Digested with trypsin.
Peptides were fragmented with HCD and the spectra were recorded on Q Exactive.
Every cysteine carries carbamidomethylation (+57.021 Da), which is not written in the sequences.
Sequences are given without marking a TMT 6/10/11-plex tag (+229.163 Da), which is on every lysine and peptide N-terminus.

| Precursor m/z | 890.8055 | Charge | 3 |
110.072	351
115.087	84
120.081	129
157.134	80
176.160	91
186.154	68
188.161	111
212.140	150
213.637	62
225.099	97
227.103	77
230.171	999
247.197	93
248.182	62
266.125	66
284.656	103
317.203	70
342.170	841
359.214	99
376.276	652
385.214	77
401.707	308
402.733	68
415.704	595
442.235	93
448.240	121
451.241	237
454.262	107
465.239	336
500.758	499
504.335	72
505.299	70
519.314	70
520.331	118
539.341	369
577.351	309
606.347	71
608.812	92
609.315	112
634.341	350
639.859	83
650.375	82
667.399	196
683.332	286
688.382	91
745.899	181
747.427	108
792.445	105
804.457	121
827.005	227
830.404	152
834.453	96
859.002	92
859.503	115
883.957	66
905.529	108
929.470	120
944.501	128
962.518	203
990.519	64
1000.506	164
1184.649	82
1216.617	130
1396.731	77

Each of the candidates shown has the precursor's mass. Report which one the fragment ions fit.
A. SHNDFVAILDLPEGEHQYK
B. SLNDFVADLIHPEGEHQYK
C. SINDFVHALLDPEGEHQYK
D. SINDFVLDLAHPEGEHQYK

It's A: SHNDFVAILDLPEGEHQYK. Matching b and y ions: 19 for A, 9 for B, 9 for C and 9 for D.

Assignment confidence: 99%
Fragment annotation:
y1 +K: 376.276
y2 +Y: 539.341
y3 +Q: 667.399
y4 +H: 804.457
y4++: 402.733
y6 +GE: 990.519
y8 +PE: 1216.617
y8++: 608.812
b1 +S: 317.203
b2 +H: 454.262
b3++ +N: 284.656
b4 +D: 683.332
b4++: 342.170
b5 +F: 830.404
b5++: 415.704
b6 +V: 929.470
b6++: 465.239
b7 +A: 1000.506
b7++: 500.758
y3-NH3: 650.375
internal PE: 227.103
internal HQ: 266.125
Imm-H: 110.072
Imm-F: 120.081
intact tag: 230.171
y8++ iso1: 609.315